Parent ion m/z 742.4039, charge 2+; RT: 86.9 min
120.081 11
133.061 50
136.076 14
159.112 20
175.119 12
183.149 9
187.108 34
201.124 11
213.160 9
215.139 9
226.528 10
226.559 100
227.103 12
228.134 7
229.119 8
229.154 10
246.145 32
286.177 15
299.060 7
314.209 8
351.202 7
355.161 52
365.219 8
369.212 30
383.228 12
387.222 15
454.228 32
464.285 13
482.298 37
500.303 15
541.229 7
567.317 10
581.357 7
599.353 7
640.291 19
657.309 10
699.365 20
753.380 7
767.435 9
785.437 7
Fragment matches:
133.061,y1 +N
246.145,y2 +L
699.365,y6
187.108,b2 +SV
286.177,b3 +V
387.222,b4 +T
500.303,b5 +L
785.437,b8 +VGE
228.134,y2-H2O
229.119,y2-NH3
369.212,b4-H2O
482.298,b5-H2O
581.357,b6-H2O
767.435,b8-H2O
159.112,a2
201.124,int VT
213.160,int LV
215.139,int TL
227.103,int EP
314.209,int VTL
355.161,int PEQ
454.228,int PEQV
Putative peptide: SVVTLVGEPEQVLN
Match probability: 99%
Could also be: none in contention
Modifications: none
Molecular formula: C65H110N16O23
Monoisotopic mass: 1482.7930 Da
Precursor mass error: +0.2 ppm
Cleavages seen: 7 of 13
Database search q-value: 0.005
Peptide ends: one end was not made by the enzyme
Order not fixed by the main ion series: S1-V2, V6-E8, P9-V12

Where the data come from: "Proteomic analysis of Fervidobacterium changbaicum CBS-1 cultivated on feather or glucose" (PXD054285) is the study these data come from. This sample is of Fervidobacterium changbaicum origin. The sample: strain: CBS-1; genome: CP026721. Proteolysis: trypsin. Instrument of acquisition: Orbitrap Exploris 480.